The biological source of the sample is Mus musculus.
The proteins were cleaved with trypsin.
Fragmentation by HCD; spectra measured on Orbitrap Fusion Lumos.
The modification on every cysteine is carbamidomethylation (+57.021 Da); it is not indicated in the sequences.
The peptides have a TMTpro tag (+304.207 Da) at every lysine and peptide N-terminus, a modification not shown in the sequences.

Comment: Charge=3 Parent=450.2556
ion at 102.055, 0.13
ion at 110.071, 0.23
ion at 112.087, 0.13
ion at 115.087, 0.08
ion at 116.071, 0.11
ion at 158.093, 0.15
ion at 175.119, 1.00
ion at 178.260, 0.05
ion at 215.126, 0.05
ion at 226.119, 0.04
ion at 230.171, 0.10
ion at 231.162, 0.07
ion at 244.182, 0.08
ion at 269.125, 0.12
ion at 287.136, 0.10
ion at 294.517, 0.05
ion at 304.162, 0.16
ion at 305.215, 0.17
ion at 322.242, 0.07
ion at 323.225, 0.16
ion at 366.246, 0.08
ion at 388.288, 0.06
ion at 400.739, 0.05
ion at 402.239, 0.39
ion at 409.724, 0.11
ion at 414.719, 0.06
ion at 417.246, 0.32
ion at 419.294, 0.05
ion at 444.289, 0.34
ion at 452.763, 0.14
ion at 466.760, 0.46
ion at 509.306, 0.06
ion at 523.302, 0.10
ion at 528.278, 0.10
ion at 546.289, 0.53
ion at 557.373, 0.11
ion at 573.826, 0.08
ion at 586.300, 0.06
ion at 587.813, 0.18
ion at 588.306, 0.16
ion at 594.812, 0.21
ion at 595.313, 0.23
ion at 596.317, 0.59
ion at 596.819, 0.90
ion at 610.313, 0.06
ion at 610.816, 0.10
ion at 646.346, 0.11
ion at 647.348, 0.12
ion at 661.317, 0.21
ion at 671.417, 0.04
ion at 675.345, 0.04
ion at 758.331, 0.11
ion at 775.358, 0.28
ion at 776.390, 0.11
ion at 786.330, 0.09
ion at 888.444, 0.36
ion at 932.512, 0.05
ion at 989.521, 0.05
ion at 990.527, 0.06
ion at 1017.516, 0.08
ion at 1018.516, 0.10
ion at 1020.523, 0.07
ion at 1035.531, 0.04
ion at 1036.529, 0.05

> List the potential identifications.
* RINDEIER | 99%

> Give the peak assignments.
175.119  y1
546.289  y4
466.760  b5^2
402.239  b4^2
888.444  y7
417.246  y3
775.358  y6
661.317  y5
305.215  tag ion
304.162  y2
158.093  y1-NH3
112.087  imm R-NH3
102.055  imm E
758.331  y6-NH3
557.373  b2-NH3
523.302  b6^2
528.278  y4-H2O
287.136  y2-NH3
231.162  b1^2
932.512  b5
671.417  b3-NH3

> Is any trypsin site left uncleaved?
Yes: after R1 (1 in all).

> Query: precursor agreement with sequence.
The mass error is +1.4 ppm, as the calculated m/z is 450.2550.

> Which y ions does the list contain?
y1, y2, y3, y4, y5, y6 and y7.

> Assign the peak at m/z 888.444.
m/z 888.444 is identified as y7, representing the last 7 residues (INDEIER), charge 1+.